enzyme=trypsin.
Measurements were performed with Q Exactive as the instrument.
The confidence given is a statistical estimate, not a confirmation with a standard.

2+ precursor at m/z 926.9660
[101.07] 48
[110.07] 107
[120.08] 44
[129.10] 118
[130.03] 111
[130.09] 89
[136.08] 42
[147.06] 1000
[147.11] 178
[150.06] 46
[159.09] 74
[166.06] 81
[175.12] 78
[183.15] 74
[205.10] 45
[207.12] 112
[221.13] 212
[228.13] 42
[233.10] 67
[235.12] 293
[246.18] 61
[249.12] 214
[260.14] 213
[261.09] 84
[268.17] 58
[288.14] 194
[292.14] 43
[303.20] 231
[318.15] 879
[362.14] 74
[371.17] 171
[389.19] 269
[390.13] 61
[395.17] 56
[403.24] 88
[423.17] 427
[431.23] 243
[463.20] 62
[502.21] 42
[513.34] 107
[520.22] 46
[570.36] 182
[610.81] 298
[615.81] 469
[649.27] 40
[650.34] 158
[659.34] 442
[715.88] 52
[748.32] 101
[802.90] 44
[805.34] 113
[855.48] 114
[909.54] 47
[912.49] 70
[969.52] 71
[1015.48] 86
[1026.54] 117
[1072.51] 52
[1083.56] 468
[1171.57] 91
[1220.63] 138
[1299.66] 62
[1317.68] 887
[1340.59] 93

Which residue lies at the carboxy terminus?
Lysine (K).

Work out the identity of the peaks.
110.07 imm(H) | 120.08 imm(F) | 129.10 y1-18 | 130.09 y1-17 | 147.11 y1 | 207.12 int(PH-28) | 221.13 a2 | 235.12 int(PH) | 246.18 y2 | 249.12 b2 | 260.14 int(C(pam)I-28) | 268.17 int(GPI) | 288.14 int(C(pam)I) | 292.14 int(PHG) | 303.20 y3 | 395.17 a3 | 423.17 b3 | 463.20 int(PHGGGG) | 513.34 y5 | 570.36 y6 | 610.81 y14^2 | 659.34 y15^2 | 715.88 y16^2 | 802.90 y17^2 | 855.48 y9 | 912.49 y10 | 969.52 y11 | 1026.54 y12 | 1083.56 y13 | 1220.63 y14 | 1317.68 y15 | 1340.59 b14

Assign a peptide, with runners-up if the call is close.
  TFC(pam)IPHGGGGPGMGPIGVK [confident]